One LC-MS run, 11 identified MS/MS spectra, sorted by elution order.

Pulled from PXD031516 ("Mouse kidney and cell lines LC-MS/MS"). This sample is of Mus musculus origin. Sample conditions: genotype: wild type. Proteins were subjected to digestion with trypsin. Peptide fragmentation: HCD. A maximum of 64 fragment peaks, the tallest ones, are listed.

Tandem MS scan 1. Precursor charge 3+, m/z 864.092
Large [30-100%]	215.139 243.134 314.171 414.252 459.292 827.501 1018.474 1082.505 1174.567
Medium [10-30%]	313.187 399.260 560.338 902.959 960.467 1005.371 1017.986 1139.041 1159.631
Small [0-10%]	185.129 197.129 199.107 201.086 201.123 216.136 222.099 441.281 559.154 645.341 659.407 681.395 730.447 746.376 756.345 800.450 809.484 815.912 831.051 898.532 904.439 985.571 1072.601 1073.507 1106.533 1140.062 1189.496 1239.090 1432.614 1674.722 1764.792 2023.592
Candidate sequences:
* LEAIEDDSGRETDSSSAPAVTPSKK (99%)
Annotated peaks:
- b2, 243.134
- y8, 827.501
- b3, 314.171
- a2, 215.139
- y21^2, 1082.505
- y4, 459.292
- y23^2, 1174.567
- y8^2, 414.252
- y5, 560.338
- int(PSK), 313.187
- y22^2, 1139.041
- y19^2, 960.467
- y12, 1159.631
- y20^2, 1017.986
- y18^2, 902.959
- y6, 659.407
- y8-18, 809.484
- y21-18^2, 1073.507
- y7, 730.447
- y10, 985.571
- y4-18, 441.281
- y24^2, 1239.090
- int(SK), 216.136
- b16-18, 1674.722
- y11, 1072.601
- y9, 898.532
- int(EA), 201.086
- int(AI), 185.129
- int(VT), 201.123
- int(TP), 199.107

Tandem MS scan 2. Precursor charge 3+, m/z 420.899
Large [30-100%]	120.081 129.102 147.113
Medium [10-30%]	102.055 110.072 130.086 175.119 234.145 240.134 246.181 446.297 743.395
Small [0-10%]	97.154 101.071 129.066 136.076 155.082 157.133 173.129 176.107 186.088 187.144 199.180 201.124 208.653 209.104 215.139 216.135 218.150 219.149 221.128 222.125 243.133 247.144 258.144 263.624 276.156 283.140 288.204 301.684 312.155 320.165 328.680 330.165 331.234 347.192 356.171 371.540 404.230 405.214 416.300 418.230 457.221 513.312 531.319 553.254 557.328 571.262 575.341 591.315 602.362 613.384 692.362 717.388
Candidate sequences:
* LEKFPDLAAEK (99%)
Annotated peaks:
- immonium F, 120.081
- y1-18, 129.102
- y1, 147.113
- y1-17, 130.086
- immonium E, 102.055
- y7, 743.395
- y5, 531.319
- a2, 215.139
- y3, 347.192
- y4, 418.230
- y2-18, 258.144
- int(EKF), 405.214
- y3-17, 330.165
- b2, 243.133
- y2, 276.156

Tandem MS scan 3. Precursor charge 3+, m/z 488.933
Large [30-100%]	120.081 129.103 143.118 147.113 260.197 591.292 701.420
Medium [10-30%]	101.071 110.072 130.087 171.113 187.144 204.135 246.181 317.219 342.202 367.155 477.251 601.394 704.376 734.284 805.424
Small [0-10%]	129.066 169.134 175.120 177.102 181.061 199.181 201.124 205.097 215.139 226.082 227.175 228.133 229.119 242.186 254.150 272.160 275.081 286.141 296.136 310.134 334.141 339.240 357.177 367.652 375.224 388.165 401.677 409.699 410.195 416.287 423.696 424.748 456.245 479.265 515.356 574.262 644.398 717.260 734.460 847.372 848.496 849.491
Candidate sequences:
* QNQEHNILLDIK (90%)
Annotated peaks:
- y1, 147.113
- y2, 260.197
- y1-18, 129.103
- b6-18^2, 367.155
- y1-17, 130.087
- a1, 101.071
- immonium H, 110.072
- b6-17, 734.284
- int(LLD), 342.202
- y5, 601.394
- b6-17^2, 367.652
- b2-17, 226.082
- b7-18^2, 423.696
- y3, 375.224
- y2-18, 242.186
- b7-17, 847.372
- b5-18^2, 310.134

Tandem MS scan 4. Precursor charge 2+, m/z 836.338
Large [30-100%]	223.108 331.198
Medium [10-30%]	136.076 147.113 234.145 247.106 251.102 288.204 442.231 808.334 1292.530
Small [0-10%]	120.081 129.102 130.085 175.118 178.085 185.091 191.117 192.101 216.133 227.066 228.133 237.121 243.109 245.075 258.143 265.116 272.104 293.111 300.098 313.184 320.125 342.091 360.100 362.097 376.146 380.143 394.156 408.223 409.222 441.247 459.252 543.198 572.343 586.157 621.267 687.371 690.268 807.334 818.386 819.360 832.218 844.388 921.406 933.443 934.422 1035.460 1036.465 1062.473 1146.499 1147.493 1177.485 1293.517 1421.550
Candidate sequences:
* SYEDDEDMDLQPSK (99%)
Annotated peaks:
- a2, 223.108
- y3, 331.198
- b2, 251.102
- immonium Y, 136.076
- y1, 147.113
- y2, 234.145
- y4-17, 442.231
- y11, 1292.530
- y1-18, 129.102
- y6, 687.371
- y4-18, 441.247
- y8, 933.443
- y5, 572.343
- int(YE-28), 265.116
- int(ED), 245.075
- int(EDD), 360.100
- y1-17, 130.085
- y12, 1421.550
- y10, 1177.485
- int(EDD-18), 342.091
- y3-18, 313.184
- int(ED-18), 227.066
- b3, 380.143
- y9, 1062.473
- y4, 459.252
- int(PS), 185.091
- y2-18, 216.133
- int(YE), 293.111

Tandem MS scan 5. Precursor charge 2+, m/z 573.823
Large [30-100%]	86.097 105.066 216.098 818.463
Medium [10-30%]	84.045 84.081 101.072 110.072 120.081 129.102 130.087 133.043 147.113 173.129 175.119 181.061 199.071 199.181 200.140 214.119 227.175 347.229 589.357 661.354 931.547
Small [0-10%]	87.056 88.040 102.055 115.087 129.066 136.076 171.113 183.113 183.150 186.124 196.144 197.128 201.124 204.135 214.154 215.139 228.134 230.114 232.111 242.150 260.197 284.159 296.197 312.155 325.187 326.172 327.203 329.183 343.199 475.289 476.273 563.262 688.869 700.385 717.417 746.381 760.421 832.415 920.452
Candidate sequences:
* SQITQLESLK (99%)
Annotated peaks:
- immonium L/I, 86.097
- b2, 216.098
- y7, 818.463
- y8, 931.547
- y1, 147.113
- y1-18, 129.102
- immonium K-17, 84.081
- y3, 347.229
- immonium Q, 101.072
- b2-17, 199.071
- y5, 589.357
- immonium E-18, 84.045
- y1-17, 130.087
- int(SL-28), 173.129
- int(SL), 201.124
- y4, 476.273
- y6, 717.417
- int(IT-18), 197.128
- int(QI), 242.150
- int(TQ), 230.114
- y2, 260.197
- int(IT), 215.139
- int(QIT), 343.199
- b3, 329.183
- b3-17, 312.155
- int(SL-18), 183.113
- int(QI-28), 214.154
- immonium E, 102.055
- int(QIT-18), 325.187
- y6-17, 700.385

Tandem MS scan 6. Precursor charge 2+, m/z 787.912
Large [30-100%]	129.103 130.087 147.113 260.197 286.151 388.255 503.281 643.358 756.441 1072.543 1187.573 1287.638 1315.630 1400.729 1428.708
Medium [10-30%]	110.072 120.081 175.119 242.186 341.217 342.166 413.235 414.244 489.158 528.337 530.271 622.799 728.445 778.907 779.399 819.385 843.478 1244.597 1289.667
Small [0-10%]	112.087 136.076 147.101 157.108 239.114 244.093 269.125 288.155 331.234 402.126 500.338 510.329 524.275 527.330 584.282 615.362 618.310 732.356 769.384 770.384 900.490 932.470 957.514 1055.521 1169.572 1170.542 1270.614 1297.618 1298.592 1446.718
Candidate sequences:
* REPFLLSGGDDGALK (99%)
Annotated peaks:
- y1, 147.113
- b13, 1315.630
- y1-18, 129.103
- y2, 260.197
- b11, 1187.573
- y4, 388.255
- y1-17, 130.087
- b6, 756.441
- b10, 1072.543
- a13, 1287.638
- y5, 503.281
- b14, 1428.708
- b2, 286.151
- b5, 643.358
- b12, 1244.597
- precursor-17^2, 779.399
- y9, 819.385
- b7, 843.478
- y13, 1289.667
- precursor-18^2, 778.907
- y2-18, 242.186
- a6, 728.445
- b4, 530.271
- b7-18^2, 413.235
- immonium F, 120.081
- b12^2, 622.799
- y3, 331.234
- y10, 932.470
- int(DGA), 244.093
- y8, 732.356
- a5, 615.362
- b2-17, 269.125
- b11-17, 1170.542
- b9, 957.514
- b8, 900.490
- y6, 618.310
- b13-18, 1297.618
- b10-17, 1055.521
- b13-17, 1298.592
- immonium R-17, 112.087
- b11-18, 1169.572

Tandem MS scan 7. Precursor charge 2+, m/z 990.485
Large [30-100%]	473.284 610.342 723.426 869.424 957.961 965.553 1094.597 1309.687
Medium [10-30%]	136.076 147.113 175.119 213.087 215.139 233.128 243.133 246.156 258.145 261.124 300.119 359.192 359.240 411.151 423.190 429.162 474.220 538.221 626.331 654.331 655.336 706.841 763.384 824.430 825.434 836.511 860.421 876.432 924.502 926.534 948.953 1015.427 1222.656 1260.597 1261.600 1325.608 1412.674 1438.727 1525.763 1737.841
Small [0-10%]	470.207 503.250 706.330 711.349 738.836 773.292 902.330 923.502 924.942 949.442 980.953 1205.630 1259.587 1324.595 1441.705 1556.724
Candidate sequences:
* IEPDSESQEEIIHNIAR (99%)
Annotated peaks:
- y15^2, 869.424
- y5, 610.342
- y11, 1309.687
- y6, 723.426
- y9, 1094.597
- y4, 473.284
- y8, 965.553
- y7, 836.511
- y13^2, 763.384
- y15, 1737.841
- a2, 215.139
- int(EPDS), 429.162
- y1, 175.119
- y10, 1222.656
- y15-18^2, 860.421
- b2, 243.133
- int(PDS), 300.119
- int(PD), 213.087
- y2, 246.156
- y13, 1525.763
- b9, 1015.427
- y12, 1438.727
- y3, 359.240
- y16-18^2, 924.942
- y12-17^2, 711.349
- y10-17, 1205.630

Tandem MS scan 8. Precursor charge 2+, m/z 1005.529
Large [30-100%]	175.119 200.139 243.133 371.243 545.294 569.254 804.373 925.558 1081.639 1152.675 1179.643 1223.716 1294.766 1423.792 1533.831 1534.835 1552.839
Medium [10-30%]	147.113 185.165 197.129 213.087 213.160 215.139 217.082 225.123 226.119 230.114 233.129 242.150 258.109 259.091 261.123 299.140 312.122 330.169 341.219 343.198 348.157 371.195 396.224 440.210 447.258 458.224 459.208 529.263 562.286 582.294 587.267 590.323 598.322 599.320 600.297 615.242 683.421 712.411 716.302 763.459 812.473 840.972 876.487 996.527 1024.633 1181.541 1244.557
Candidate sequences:
* EEAKEEAAAGVLEQAIPVR (99%)
Annotated peaks:
- y10, 1081.639
- y11, 1152.675
- y12, 1223.716
- y3, 371.243
- y15, 1552.839
- y13, 1294.766
- y14, 1423.792
- int(AK), 200.139
- y8, 925.558
- int(LE), 243.133
- b5-18, 569.254
- y15-18, 1534.835
- y1, 175.119
- precursor-18^2, 996.527
- y6, 683.421
- int(LEQ), 371.195
- b4, 458.224
- y7, 812.473
- int(LE-28), 215.139
- b5, 587.267
- int(PV), 197.129
- int(EQ-28), 230.114
- int(AGVL), 341.219
- int(EQ), 258.109
- y9, 1024.633
- int(VL-28), 185.165
- b2, 259.091
- y14^2, 712.411
- int(LE-18), 225.123
- b3-18, 312.122
- y16^2, 840.972
- int(VL), 213.160
- b6, 716.302
- b4-18, 440.210
- y17^2, 876.487

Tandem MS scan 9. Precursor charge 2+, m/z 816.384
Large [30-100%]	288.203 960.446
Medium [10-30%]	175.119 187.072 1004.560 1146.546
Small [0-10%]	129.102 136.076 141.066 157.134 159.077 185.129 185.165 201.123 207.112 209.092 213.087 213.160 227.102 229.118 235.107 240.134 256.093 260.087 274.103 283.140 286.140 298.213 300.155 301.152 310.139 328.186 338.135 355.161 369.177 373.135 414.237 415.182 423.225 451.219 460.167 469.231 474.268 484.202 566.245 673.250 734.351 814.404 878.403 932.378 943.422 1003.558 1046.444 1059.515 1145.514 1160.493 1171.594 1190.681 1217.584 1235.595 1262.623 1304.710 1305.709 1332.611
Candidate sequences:
* GEIDASVPEMEADLR (99%)
Annotated peaks:
- y8, 960.446
- y2, 288.203
- y10, 1146.546
- b2, 187.072
- y1, 175.119
- y9, 1059.515
- b3, 300.155
- y6, 734.351
- y12, 1332.611
- int(ID), 229.118
- y11, 1217.584
- int(DAS-18), 256.093
- int(PE-18), 209.092
- a2, 159.077
- y4, 474.268
- int(PE), 227.102
- y8-17, 943.422
- int(PEMEAD), 673.250
- b4, 415.182
- int(DAS), 274.103
- int(ID-28), 201.123

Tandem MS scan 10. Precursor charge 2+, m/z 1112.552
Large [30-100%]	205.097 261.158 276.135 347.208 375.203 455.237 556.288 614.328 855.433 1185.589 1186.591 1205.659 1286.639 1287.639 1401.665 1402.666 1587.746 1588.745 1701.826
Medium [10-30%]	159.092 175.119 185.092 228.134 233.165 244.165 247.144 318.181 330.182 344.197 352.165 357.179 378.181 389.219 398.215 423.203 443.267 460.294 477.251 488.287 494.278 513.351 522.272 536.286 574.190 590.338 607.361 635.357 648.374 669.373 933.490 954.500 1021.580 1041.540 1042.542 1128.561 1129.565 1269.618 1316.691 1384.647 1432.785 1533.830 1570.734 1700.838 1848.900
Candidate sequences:
* C(cam)TNSEVTVQPSPYLSFGLPK (90%)
Annotated peaks:
- y11, 1205.659
- y12-17, 1316.691
- y2, 244.165
- y6, 648.374
- y14, 1533.830
- y9, 1021.580
- b5-18, 574.190
- y13, 1432.785

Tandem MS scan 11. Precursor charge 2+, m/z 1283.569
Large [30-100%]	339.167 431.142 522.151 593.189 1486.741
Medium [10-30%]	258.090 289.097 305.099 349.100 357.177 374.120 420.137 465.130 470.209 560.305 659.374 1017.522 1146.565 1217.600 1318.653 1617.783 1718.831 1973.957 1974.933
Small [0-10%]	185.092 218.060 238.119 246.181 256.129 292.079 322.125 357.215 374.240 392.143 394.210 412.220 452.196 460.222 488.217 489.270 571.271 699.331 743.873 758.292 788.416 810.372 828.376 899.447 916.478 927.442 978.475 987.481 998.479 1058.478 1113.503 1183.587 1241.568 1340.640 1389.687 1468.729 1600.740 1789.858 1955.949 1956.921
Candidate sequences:
* (ac)-MMC(cam)GAPSATMPATAETQEVADQVK (99%)
Annotated peaks:
- y14, 1486.741
- b4, 522.151
- b5, 593.189
- int(QEV-18), 339.167
- y19, 1973.957
- int(QEV), 357.177
- b2, 305.099
- y5, 560.305
- int(C(cam)GA), 289.097
- y15, 1617.783
- int(MC(cam)G), 349.100
- y16, 1718.831
- y9, 1017.522
- int(MC(cam)GA), 420.137
- y11, 1217.600
- y6, 659.374
- y12, 1318.653
- y10, 1146.565
- b3, 465.130
- int(APS-18), 238.119
- int(PSATM), 488.217
- y4, 489.270
- y7, 788.416
- int(APS), 256.129
- y14-18, 1468.729
- int(C(cam)G), 218.060
- y17, 1789.858
- y3, 374.240
- y19-18, 1955.949
- y19^2, 987.481
- y8-17, 899.447
- y8, 916.478
- int(MC(cam)), 292.079
- y14^2, 743.873
- y13, 1389.687
- int(PS), 185.092
- y2, 246.181
- y19-17, 1956.921
- y3-17, 357.215
- y19-18^2, 978.475
- int(PATAET), 571.271